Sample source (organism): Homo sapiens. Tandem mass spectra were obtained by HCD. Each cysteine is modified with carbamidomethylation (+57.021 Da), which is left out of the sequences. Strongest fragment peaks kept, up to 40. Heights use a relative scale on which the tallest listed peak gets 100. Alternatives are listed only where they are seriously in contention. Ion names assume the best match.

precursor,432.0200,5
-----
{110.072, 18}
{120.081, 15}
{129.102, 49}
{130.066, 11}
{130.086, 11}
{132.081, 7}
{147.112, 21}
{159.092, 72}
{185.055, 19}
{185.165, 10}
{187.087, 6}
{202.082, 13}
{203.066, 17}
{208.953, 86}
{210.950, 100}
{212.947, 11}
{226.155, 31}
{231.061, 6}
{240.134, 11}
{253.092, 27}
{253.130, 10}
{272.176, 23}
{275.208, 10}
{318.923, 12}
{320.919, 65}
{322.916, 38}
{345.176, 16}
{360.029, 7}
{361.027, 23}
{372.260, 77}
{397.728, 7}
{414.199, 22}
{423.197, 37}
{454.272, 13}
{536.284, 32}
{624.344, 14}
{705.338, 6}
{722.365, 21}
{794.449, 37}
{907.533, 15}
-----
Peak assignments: 372.260 is y3, 159.092 is immonium W, 129.102 is y1-H2O, 794.449 is y7, 423.197 is int GLHD, 414.199 is b4-H2O, 147.112 is y1, 110.072 is immonium H, 345.176 is b3, 907.533 is y8, 624.344 is y5, 454.272 is y8 2+, 240.134 is b2-H2O, 130.086 is y1-NH3, 275.208 is y2, 397.728 is y7 2+
Plausible peptides:
- KESSTDDSNVWIGLHDPKK 90%
Elemental formula: C93H146N26O33 | Calculated mass: 2155.0546 Da | Mass error: +4.2 ppm | Matched intensity: 42% | Taxon: Homo sapiens | Precursor neutral mass: 2155.064 Da